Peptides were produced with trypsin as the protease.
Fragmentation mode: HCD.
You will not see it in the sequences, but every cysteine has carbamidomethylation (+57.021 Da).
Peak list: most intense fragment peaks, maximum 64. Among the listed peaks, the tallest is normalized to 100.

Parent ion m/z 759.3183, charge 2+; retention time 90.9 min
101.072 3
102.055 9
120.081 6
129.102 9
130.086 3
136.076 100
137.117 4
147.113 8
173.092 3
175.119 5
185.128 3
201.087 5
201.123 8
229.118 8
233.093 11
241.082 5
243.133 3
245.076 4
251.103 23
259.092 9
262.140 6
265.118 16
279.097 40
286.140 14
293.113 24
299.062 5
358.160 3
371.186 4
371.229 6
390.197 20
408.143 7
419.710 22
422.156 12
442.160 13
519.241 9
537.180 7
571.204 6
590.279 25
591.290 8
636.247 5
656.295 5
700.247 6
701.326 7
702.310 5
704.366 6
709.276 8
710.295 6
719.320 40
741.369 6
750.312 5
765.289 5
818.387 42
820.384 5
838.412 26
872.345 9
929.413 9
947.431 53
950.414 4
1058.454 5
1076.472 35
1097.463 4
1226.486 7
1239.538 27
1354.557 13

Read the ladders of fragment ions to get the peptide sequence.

The precursor sits at m/z 759.3183 with charge 2+, so the neutral mass is 1516.622 Da.

With water plus a proton (19.018) as the starting point, the y ladder from the C-terminus reads:
y1 147.113: +128.095 = K
y2 262.140: +115.027 = a mass that would fit D
y 390.197: +128.057 = tentatively Q, or A + G, order unknown
y 519.241: +129.044 = E
y 590.279: +71.038 = A
y 719.320: +129.041 = E
y 818.387: +99.067 = V
y 947.431: +129.044 = E
y 1076.472: +129.041 = E
y 1239.538: +163.066 = Y
y 1354.557: +115.019 = D
Last y -> MH+ (whole peptide): 163.07 = Y

b-ion ladder, read starting at the N-terminus, from a single proton (1.007):
b2 279.097: +278.090 = tentatively D + Y, or F + M, or M + M(+15.99), order unknown
b3 442.160: +163.063 = Y
b4 571.204: +129.044 = E
b5 700.247: +129.043 = E

What the steps support is YDYEEVEAE[gap 128.057][gap 115.027]K; they leave the rest open.

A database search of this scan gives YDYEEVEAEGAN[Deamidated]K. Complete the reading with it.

128.057 Da is GA, whose residues add up to 128.059.
115.027 Da is N[Deamidated], whose residues add up to 115.027.
Peptide mass: 1516.621 Da (calculated).

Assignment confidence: 99%
Fragment assignments: immonium Y = 136.076; y9 = 947.431; y8 = 818.387; b2 = 279.097; y7 = 719.320; y10 = 1076.472; y11 = 1239.538; y6 = 590.279; int(YE) = 293.113; a2 = 251.103; y4 = 390.197; int(YE-28) = 265.118; b3 = 442.160; y12 = 1354.557; int(YEE) = 422.156; y5 = 519.241; int(EE) = 259.092; immonium E = 102.055; y1-18 = 129.102; y9-18 = 929.413; y1 = 147.113; int(EV) = 229.118; int(EV-28) = 201.123; int(DYEE) = 537.180; int(DYE) = 408.143; b4 = 571.204; y2 = 262.140; b5 = 700.247; int(EE-18) = 241.082; p-18(2+) = 750.312; int(EA) = 201.087; y10-18 = 1058.454; y1-17 = 130.086; int(EA-28) = 173.092; int(EEV) = 358.160